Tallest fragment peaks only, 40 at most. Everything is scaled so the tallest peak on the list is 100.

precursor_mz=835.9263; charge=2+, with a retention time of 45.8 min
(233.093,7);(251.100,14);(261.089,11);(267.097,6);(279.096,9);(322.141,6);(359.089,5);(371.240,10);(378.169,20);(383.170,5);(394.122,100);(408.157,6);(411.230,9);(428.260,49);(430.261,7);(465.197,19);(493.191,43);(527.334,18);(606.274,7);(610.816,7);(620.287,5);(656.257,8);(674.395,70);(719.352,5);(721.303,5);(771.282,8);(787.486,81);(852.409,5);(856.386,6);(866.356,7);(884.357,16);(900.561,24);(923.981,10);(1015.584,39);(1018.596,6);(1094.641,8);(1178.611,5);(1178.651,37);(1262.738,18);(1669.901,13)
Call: DYDVYDILFVGPVR
Assignment confidence: near certain, 99%
Formula: C79H115N17O23
Explained intensity: 78%
Source protein: ABC membrane transporter, periplasmic component (CCNA_02405, A0A0H3C9P7)
Taxon: Caulobacter vibrioides
Observed mass: 1669.838 Da
Order taken from the database: D1-Y2, P12-R14
Assignments:
(233.093,7) n/a;(251.100,14) a2;(261.089,11) b2-H2O;(267.097,6) n/a;(279.096,9) b2;(322.141,6) n/a;(359.089,5) n/a;(371.240,10) y3;(378.169,20) n/a;(383.170,5) n/a;(394.122,100) b3;(408.157,6) n/a;(411.230,9) y4-NH3;(428.260,49) y4;(430.261,7) n/a;(465.197,19) a4;(493.191,43) b4;(527.334,18) y5;(606.274,7) n/a;(610.816,7) n/a;(620.287,5) n/a;(656.257,8) b5;(674.395,70) y6;(719.352,5) n/a;(721.303,5) n/a;(771.282,8) b6;(787.486,81) y7;(852.409,5) n/a;(856.386,6) n/a;(866.356,7) b7-H2O;(884.357,16) b7;(900.561,24) y8;(923.981,10) n/a;(1015.584,39) y9;(1018.596,6) n/a;(1094.641,8) n/a;(1178.611,5) n/a;(1178.651,37) y10;(1262.738,18) n/a;(1669.901,13) n/a

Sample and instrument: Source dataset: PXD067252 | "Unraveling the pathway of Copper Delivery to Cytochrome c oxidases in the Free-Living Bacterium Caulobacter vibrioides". The analysed material came from Caulobacter vibrioides NA1000. Conditions of this sample: strain: NA1000; material: whole cells. Proteolysis was carried out with trypsin. Acquired on timsTOF Pro.